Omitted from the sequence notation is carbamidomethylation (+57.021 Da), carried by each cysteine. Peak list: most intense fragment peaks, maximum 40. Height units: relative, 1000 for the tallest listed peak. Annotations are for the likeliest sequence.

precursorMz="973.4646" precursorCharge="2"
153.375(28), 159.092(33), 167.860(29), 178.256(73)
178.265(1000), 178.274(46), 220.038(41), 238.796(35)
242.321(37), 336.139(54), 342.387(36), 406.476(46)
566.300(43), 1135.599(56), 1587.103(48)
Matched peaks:
1135.599 y11
Best hit: FSLSCSETLM(ox)GELGSIAK (tentative)

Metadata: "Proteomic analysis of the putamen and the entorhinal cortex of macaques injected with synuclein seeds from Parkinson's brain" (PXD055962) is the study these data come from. The sample: organism: Papio (baboon). Proteins were cut into peptides with trypsin. How were the spectra acquired? On Orbitrap Fusion Lumos, using HCD.